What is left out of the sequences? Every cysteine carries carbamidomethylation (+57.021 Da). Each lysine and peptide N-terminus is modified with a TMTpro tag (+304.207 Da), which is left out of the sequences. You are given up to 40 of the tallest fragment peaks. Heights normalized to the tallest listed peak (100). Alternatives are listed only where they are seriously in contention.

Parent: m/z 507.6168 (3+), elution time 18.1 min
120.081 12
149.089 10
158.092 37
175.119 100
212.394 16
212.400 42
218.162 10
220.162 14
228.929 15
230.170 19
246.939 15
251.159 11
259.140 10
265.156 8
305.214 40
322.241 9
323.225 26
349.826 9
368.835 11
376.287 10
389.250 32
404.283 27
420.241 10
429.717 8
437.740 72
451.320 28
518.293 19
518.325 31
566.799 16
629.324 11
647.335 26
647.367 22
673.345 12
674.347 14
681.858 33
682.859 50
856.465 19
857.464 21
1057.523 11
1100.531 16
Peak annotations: y1+ 175.119, y3+ 389.250, y4+ 518.293, y5+ 647.335, y7++ 437.740, b1+ 404.283, b2+ 518.325, b3+ 647.367, b7++ 566.799, y1-NH3+ 158.092, y2-NH3+ 259.140, y5-H2O+ 629.324, y7-H2O+ 856.465, y9-NH3+ 1100.531, a1+ 376.287, cleaved tag 305.214
Match: VNEAREELTR
Chance of being right: 99%
Modifications: only the fixed ones
Elemental formula: C57[13C]7H110N18[15N]2O22
Matched intensity: 54%
Taxon: Rattus norvegicus
Precursor neutral mass: 1519.829 Da

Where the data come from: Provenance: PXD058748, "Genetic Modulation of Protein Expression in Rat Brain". Organism of origin: Rattus norvegicus. Brain proteomes of two parental rat strains and 29 HXB/BXH recombinant inbred strains were profiled by TMT-based proteomics to map genetic regulation of protein expression. Runs are fractions of pooled TMT-labelled samples, so individual strains are mixed within each run. The sample was digested using trypsin. The instrument in this experiment was Orbitrap Fusion; ions were fragmented by HCD.